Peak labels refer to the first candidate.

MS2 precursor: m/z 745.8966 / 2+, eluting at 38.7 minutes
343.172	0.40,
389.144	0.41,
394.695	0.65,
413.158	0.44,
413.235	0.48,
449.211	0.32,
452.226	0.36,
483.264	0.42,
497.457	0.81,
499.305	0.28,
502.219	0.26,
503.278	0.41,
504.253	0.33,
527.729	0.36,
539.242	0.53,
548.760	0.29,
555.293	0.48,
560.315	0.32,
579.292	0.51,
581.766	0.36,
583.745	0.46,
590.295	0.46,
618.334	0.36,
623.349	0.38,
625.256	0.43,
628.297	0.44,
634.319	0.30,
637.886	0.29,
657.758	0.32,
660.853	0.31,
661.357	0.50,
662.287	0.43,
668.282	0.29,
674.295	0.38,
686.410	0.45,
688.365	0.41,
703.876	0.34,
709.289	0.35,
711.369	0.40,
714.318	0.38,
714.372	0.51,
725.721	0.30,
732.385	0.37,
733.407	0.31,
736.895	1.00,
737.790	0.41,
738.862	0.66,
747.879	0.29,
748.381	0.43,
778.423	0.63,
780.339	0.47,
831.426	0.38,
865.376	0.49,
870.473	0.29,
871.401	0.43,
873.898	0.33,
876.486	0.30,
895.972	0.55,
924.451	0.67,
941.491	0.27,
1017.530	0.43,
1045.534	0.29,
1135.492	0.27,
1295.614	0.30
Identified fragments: b5 (502.219); y11²⁺ (660.853); y11²⁺ iso1 (661.357); b7 (714.372); p-H2O²⁺ (736.895); b8 (870.473); y7 (876.486); b9 (1017.530)
Possible identities:
1. AVSN(deam)EIVRFPTEK - 0.40
2. none of these - 0.60

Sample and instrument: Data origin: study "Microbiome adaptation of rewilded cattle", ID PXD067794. Organism: Bos taurus. Conditions of this sample: material: feces; setting: rewilded free-ranging herd, forest and coastal foraging; extract: microbial cell protein, in-gel tryptic digest. Proteins were proteolysed with trypsin. The experiment used timsTOF Pro as its mass spectrometer.